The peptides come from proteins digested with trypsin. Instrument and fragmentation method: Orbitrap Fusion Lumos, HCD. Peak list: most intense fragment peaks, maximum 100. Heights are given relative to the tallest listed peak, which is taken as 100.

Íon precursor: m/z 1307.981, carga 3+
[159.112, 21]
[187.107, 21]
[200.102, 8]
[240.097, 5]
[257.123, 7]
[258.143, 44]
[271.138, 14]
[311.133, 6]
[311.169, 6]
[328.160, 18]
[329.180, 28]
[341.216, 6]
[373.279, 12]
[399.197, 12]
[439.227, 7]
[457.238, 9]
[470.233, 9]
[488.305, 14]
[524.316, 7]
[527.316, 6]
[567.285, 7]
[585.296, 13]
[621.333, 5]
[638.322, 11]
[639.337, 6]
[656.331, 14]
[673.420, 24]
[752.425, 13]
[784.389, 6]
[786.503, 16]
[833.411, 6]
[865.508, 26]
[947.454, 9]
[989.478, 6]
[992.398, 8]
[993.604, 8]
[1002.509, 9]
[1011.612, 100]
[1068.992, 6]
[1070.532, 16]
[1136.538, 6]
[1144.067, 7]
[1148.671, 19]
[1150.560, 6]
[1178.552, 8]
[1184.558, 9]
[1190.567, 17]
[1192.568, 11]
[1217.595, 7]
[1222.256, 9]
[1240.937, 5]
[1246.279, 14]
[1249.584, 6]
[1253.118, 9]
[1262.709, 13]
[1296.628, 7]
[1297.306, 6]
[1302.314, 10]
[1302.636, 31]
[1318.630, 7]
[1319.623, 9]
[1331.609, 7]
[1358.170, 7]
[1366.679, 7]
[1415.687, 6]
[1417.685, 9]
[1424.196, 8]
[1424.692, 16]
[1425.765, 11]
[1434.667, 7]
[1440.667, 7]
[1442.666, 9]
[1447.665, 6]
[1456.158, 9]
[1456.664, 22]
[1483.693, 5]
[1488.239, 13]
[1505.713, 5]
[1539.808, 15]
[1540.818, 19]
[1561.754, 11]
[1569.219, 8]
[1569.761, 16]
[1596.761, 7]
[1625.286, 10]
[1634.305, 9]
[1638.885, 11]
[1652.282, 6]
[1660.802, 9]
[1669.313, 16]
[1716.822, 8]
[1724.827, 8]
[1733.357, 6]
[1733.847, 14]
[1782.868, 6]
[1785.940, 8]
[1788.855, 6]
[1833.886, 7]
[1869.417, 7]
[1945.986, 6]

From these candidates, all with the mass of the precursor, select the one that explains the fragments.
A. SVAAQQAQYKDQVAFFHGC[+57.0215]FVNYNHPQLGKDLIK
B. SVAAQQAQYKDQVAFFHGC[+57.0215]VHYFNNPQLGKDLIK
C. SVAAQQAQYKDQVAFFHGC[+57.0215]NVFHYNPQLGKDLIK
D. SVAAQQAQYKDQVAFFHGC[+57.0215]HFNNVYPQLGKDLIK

A, SVAAQQAQYKDQVAFFHGC[+57.0215]FVNYNHPQLGKDLIK.

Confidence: secure
Peak identities: 1011.612 y(9); 258.143 b(3); 329.180 b(4); 673.420 y(6); 1456.664 b(25) 2+ M+1; 159.112 a(2); 187.107 b(2); 1148.671 y(10); 1540.818 y(13) M+1; 328.160 internal AQQ; 1190.567 b(11); 1070.532 y(18) 2+; 786.503 y(7); 1569.761 y(26) 2+; 1669.313 y(28) 2+; 1424.692 y(24) 2+ M+1; 1539.808 y(13); 1733.847 y(29) 2+ M+1; 271.138 internal AAQ; 656.331 b(7); 488.305 y(4); 1488.239 y(25) 2+; 1262.709 y(11); 585.296 b(6); 399.197 internal AAQQ; 373.279 y(3); 1425.765 y(12); 638.322 b(7)-H2O; 1638.885 y(14); 1302.314 precursor-NH3 3+; 457.238 b(5); 1417.685 b(13); 1456.158 b(25) 2+; 1660.802 y(28)-NH3 2+; 1253.118 y(21) 2+; 947.454 b(9); 1319.623 b(12) M+1; 200.102 internal AQ; 1424.196 y(24) 2+; 993.604 y(9)-H2O; 1724.827 y(29)-NH3 2+; 1785.940 y(15); 257.123 internal QQ; 1366.679 y(23) 2+; 1144.067 y(19) 2+; 1358.170 y(23)-NH3 2+; 524.316 internal PQLGK; 1217.595 y(20) 2+; 567.285 b(6)-H2O; 439.227 b(5)-H2O; 1318.630 b(12); 1415.687 y(24)-NH3 2+; 639.337 internal PQLGKD; 784.389 b(8); 1788.855 y(30)-NH3 2+; 311.169 b(4)-H2O; 1068.992 b(19) 2+; 1945.986 y(16); 1733.357 y(29) 2+; 1782.868 b(16)